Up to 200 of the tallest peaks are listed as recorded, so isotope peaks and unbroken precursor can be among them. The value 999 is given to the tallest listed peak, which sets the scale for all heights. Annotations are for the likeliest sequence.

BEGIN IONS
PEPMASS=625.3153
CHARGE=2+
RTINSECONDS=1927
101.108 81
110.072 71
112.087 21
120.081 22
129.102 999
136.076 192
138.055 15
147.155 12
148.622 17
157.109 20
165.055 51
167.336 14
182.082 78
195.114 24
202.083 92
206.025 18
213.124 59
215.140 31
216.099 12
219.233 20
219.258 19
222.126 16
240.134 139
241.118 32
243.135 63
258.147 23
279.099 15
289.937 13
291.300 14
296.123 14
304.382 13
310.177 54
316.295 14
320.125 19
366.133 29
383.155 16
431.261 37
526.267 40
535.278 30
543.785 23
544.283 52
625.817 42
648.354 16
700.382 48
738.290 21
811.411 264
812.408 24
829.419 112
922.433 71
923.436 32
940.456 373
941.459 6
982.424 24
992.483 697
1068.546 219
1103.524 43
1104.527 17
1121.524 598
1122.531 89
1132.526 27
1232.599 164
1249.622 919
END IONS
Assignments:
182.08  y1 +Y
310.18  y2 +K
544.28  y4 +FS
700.38  y5 +R
829.42  y6 +E
992.48  y7 +Y
1121.52  y8 +E
258.15  b2 +KE
940.46  b7
1068.55  b8 +K
526.27  y4-H2O
811.41  y6-H2O
1103.52  y8-H2O
240.13  b2-H2O
241.12  b2-NH3
922.43  b7-H2O
101.11  a1
1249.62  parent
112.09  imm R-NH3
120.08  imm F
136.08  imm Y
812.41  y6-H2O M+1
923.44  b7-H2O M+1
941.46  b7 M+1
1104.53  y8-H2O M+1
1122.53  y8 M+1
Match: KEYERFSKY
Conf.: near certain
Alternatives: -
Mods: none
Formula: C58H84N14O17
Calculated mass: 1248.6139 Da
Bond coverage: 7 of 8
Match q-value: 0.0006

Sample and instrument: Derived from Homo sapiens. The sample: extract: MHC class I immunoprecipitated peptides. The peptides were analyzed without enzymatic digestion. The instrument used was orbitrap.